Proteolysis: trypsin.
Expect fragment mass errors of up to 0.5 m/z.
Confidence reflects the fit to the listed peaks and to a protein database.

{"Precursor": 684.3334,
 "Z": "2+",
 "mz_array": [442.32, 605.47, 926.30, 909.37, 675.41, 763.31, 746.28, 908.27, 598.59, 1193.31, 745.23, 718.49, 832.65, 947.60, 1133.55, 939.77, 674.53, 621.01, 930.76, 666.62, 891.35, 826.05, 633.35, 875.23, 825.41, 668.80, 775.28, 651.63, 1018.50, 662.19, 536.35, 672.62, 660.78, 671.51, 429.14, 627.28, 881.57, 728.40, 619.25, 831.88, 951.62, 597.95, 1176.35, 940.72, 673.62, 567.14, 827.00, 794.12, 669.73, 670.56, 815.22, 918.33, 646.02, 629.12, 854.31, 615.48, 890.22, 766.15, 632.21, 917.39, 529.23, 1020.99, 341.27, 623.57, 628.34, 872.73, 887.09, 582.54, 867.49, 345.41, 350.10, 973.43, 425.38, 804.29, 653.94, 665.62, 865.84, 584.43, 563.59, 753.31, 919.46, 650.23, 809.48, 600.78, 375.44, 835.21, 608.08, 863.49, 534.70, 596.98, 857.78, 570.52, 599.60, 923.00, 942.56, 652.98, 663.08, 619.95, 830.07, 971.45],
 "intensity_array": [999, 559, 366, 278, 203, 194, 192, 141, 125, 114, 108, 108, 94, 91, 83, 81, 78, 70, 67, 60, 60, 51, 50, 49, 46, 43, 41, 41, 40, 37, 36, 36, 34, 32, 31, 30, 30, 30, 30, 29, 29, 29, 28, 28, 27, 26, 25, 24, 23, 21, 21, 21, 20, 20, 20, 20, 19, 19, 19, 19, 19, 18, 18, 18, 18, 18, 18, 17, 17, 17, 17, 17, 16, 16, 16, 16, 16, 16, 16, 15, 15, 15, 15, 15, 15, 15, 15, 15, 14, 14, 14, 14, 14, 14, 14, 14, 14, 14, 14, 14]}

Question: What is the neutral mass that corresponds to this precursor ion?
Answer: 1366.652 Da, the result of (m/z minus 1.00728) times 2.

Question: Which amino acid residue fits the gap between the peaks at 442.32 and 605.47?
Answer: Spacing 163.15 -> tyrosine (Y), residue mass 163.06.

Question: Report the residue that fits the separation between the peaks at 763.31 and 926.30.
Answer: Peak-to-peak difference 162.99; matches tyrosine (Y), residue mass 163.06.

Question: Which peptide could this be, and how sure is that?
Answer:
#1 SFDADNLYPAVR (prob. 0.99)

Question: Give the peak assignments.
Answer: 442.32 is y4, 536.35 is b5, 605.47 is y5, 633.35 is b6-NH3, 675.41 is prec-H2O^2+, 718.49 is y6, 745.23 is b7-H2O, 746.28 is b7-NH3, 763.31 is b7, 832.65 is y7, 908.27 is b8-H2O, 909.37 is b8-NH3, 926.30 is b8, 947.60 is y8, 1018.50 is y9, 1133.55 is y10, 1193.31 is b11

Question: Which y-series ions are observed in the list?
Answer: y4, y5, y6, y7, y8, y9 and y10.

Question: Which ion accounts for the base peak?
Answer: m/z 442.32 is identified as y4, representing the last 4 residues (PAVR), charge 1+.

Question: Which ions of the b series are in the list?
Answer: b5, b7, b8 and b11.